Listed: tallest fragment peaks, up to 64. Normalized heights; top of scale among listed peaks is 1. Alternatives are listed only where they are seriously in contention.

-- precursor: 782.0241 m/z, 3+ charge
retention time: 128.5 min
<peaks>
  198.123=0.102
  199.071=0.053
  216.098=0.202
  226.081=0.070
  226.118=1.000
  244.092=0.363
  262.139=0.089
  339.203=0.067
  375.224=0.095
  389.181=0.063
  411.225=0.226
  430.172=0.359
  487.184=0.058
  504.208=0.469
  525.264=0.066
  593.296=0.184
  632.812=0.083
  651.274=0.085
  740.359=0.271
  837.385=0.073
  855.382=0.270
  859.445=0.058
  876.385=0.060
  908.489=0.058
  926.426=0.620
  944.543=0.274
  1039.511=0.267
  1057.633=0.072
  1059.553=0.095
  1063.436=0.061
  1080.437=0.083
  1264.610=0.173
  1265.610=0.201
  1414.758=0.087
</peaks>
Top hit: NEWPQYDFPQIADFSMLDK (99%)
Formula: C108H150N24O33S; Intensity explained: 83%; Bonds covered: 10 of 18; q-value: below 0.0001; Protein's organism: Streptococcus mutans; Residues whose order the peaks leave open: N1-E2, P4-F8, P9-Q10, S15-M16, D18-K19
Peaks accounted for:
- 226.118: PQ internal
- 926.426: y8
- 504.208: PQYD internal
- 244.092: b2
- 430.172: b3
- 740.359: y6
- 855.382: y7
- 1039.511: y9
- 216.098: a2
- 1265.610: y11 iso1
- 593.296: y5
- 1264.610: y11
- 198.123: PQ-CO internal
- 375.224: y3
- 262.139: y2
- 651.274: PQYDF internal
- 1080.437: b8
- 632.812: y11++
- 837.385: y7-H2O
- 226.081: b2-H2O
- 339.203: PQI internal
- 525.264: PQIAD internal
- 389.181: PQY internal

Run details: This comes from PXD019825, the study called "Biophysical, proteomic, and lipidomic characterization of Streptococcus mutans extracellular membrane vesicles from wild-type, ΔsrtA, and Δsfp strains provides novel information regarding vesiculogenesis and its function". The biological material was derived from Streptococcus mutans serotype C. The sample: material: cytoplasmic membrane; medium: Terleckyj defined medium; genotype: sfp deletion. Digested with trypsin. Spectra from Q Exactive HF.